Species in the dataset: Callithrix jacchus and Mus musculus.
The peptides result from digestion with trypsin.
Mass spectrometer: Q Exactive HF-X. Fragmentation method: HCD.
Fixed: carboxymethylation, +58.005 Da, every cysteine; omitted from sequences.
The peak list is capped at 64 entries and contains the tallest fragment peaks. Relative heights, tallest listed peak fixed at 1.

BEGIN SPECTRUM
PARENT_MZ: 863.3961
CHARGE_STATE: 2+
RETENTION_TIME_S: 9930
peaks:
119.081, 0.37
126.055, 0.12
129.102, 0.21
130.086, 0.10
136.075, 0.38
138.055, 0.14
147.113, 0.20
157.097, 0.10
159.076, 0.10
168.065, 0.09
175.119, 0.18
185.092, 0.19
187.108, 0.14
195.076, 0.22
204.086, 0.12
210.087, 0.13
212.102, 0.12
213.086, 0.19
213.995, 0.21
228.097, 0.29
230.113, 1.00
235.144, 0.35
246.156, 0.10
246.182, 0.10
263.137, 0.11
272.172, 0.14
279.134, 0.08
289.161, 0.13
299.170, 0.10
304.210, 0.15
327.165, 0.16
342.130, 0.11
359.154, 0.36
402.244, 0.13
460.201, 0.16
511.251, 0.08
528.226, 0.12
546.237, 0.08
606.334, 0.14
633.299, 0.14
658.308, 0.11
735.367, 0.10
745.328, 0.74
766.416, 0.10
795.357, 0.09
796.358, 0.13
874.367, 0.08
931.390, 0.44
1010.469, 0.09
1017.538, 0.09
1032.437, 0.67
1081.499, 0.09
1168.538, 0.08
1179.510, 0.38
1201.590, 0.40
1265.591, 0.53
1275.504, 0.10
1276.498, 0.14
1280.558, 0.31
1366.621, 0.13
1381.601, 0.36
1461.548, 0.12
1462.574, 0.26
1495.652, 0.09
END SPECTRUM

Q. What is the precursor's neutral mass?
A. With 1.00728 as the proton mass, (m/z − 1.00728) × 2 = 1724.778 Da.

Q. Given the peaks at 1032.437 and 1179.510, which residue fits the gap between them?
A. The peaks are 147.073 apart, matching phenylalanine (F) with residue mass 147.068.

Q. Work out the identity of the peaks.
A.
175.119: y(1)
272.172: y(2)
745.328: y(6)
874.367: y(7)
931.390: y(8)
1032.437: y(9)
1179.510: y(10)
1280.558: y(11)
1381.601: y(12)
159.076: b(2)
228.097: b(3)-H2O
327.165: b(4)-H2O

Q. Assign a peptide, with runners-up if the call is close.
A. ASSVTTFTGEPNTCPR [90%]
Looks chimeric with: TQETPSAQM[Oxidation]EGFLNR (2+), giving b(2) 230.113, y(2) 289.161, b(3) 359.154, y(3) 402.244, b(4) 460.201, y(5) 606.334, y(8) 1010.469, y(10) 1168.538, y(11) 1265.591